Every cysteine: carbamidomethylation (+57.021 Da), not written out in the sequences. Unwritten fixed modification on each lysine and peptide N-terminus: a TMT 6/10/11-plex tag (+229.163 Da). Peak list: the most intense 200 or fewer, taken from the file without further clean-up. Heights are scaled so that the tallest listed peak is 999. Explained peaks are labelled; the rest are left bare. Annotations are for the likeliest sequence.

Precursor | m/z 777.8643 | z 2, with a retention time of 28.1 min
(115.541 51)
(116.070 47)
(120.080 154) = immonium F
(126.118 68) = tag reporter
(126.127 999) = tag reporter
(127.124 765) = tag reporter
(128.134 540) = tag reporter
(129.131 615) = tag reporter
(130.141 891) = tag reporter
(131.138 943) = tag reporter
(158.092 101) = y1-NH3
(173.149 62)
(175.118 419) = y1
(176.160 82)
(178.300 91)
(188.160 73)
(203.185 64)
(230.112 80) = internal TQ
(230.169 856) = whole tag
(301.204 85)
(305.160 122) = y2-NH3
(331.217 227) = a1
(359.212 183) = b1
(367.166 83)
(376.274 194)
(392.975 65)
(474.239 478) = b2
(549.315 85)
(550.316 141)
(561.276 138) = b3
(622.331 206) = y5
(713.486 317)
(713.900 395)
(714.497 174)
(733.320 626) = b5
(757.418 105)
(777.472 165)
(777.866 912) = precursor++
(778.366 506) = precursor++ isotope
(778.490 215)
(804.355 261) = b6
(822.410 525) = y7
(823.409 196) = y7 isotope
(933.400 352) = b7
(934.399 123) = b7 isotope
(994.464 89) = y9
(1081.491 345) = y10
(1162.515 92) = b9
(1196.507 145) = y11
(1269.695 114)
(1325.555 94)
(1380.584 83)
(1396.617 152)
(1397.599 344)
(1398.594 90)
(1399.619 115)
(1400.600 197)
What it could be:
1. EDSGDAETQAFR - 0.99
Chemical formula: C61[13C]4H100N17[15N]O26
Theoretical neutral mass: 1553.7161 Da
Bonds covered: 8 of 11
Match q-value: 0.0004
From protein: Bromodomain-containing protein 7 (Brd7, O88665)
Residues: 277-288
Observed mass: 1553.714 Da

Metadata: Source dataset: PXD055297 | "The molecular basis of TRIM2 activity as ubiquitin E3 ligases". Species listed for the study: Homo sapiens and Mus musculus. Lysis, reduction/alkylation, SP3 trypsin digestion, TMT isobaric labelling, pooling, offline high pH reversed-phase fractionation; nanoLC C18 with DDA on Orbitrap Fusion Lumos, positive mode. Experimental condition: method: TMT isobaric labelling, high pH reversed-phase fractionation, nanoLC-MS/MS DDA; fraction: fraction 11. Enzymatic digestion was performed using trypsin. Note that fragmentation was by HCD.